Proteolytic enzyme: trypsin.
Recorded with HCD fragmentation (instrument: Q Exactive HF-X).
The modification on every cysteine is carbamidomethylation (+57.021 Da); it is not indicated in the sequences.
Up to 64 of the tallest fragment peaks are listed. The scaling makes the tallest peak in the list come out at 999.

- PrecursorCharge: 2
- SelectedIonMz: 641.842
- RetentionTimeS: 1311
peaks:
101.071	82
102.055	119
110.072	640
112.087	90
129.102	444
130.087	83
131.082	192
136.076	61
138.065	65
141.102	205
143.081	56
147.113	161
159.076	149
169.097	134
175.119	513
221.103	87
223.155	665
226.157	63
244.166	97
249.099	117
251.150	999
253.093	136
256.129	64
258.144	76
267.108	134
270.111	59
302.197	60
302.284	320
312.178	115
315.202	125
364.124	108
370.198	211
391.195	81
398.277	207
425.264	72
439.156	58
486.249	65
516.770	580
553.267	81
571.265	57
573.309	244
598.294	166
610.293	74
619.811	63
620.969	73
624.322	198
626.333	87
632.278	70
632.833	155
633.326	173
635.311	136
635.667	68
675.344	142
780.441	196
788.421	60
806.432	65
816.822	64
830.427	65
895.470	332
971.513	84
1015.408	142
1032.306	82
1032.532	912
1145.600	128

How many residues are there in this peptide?
The peptide is 10 residues long.

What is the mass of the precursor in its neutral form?
Mass (neutral) 1281.669 Da, computed as (m/z − 1.00728) × 2.

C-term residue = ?
Arginine, R.

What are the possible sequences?
HLHDQNIIHR
Confidence: confident, 99%

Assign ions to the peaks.
b(2) = 251.15, y(8) = 1032.53, a(2) = 223.16, Imm-H = 110.07, y(8)++ = 516.77, y(1) = 175.12, y(7) = 895.47, y(9)++ = 573.31, b(3)-H2O = 370.20, y(6) = 780.44, precursor-NH3++ = 633.33, precursor-H2O++ = 632.83, int(HD) = 253.09, y(9) = 1145.60, y(2) = 312.18, Imm-R-NH3 = 112.09, b(8) = 971.51, Imm-Q = 101.07, y(3) = 425.26, b(8)++ = 486.25